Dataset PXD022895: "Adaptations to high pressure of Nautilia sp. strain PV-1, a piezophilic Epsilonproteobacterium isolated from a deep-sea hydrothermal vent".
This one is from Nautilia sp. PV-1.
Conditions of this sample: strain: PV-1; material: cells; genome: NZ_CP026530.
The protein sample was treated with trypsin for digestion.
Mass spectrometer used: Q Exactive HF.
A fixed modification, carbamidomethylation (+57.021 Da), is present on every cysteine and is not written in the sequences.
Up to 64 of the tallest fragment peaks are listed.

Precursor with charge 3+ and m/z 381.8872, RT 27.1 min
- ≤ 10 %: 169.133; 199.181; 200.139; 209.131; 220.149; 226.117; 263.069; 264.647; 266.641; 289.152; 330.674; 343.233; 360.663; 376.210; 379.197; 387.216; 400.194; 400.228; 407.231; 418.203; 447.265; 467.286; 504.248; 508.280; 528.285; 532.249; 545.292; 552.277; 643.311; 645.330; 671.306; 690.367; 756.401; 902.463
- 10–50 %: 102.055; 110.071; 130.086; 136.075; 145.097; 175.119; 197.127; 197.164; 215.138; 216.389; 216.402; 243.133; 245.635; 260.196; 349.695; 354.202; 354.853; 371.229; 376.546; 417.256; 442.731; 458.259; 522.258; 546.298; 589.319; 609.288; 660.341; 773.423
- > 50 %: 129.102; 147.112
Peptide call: KIEINENRK
Confidence: 0.99
Modified residues: none
Elemental formula: C48H86N16O16
Calculated monoisotopic mass: 1142.6408 Da
Bond coverage: 7 of 8
Measured neutral mass: 1142.640 Da
Annotation: y1-H2O 129.102 | y1 147.112 | y5 660.341 | y1-NH3 130.086 | b3-NH3 354.202 | y4 546.298 | y3 417.256 | y7-H2O(2+) 442.731 | y6 773.423 | b3 371.229 | imm E 102.055 | y5(2+) 330.674 | y4-H2O(2+) 264.647 | y8(2+) 508.280 | a3 343.233 | y7 902.463 | y6(2+) 387.216 | b4-NH3 467.286 | y6-NH3 756.401 | y5-NH3 643.311 | precursor-NH3(3+) 376.210 | y4-H2O 528.285 | y3-NH3 400.228 | int(ENR) 400.194 | y3(2+) 209.131